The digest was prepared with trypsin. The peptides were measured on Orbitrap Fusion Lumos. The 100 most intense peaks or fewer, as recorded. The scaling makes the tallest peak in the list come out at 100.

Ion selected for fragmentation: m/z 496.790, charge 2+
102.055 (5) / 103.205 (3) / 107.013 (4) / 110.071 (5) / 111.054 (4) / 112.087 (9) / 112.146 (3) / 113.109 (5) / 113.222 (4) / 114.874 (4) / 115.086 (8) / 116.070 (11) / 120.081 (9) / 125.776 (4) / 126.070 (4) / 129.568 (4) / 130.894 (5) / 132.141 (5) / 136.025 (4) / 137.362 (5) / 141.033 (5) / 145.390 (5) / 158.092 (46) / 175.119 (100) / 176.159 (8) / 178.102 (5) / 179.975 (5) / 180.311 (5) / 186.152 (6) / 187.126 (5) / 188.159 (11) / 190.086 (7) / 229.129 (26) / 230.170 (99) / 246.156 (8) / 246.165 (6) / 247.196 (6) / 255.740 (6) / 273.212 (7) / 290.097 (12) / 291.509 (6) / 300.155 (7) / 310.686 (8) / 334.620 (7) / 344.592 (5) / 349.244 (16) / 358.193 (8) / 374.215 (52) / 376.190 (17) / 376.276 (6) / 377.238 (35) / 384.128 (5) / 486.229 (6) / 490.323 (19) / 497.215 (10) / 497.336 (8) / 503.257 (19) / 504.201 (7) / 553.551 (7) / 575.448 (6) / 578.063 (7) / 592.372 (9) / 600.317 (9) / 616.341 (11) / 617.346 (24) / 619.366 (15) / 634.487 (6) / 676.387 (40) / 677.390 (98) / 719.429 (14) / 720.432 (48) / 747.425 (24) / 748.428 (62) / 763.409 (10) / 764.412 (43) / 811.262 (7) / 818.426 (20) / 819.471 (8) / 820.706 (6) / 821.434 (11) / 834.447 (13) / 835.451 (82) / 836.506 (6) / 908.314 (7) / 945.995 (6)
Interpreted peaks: y_1 +R (175.119) | y_2 +A (246.156) | y_4 +GA (374.215) | y_5 +E (503.257) | y_6 +L (616.341) | b_1 +(tmt)-F (377.238) | b_2 +L (490.323) | b_3 +E (619.366) | b_4 +G (676.387) | b_5 +A (747.425) | y_1-NH3 (158.092) | y_2-NH3 (229.129) | y_5-NH3 (486.229) | a_1 (349.244) | a_5 (719.429) | int(LEG) (300.155) | imm(E) (102.055) | imm(R-NH3) (112.087) | imm(F) (120.081) | intact tag (230.170)
Sequence: (tmt)-FLEGAAR
Probability: 99%
Backbone bonds with an ion: 6 of 6; Precursor neutral mass: 991.565 Da; Residues whose order the peaks leave open: none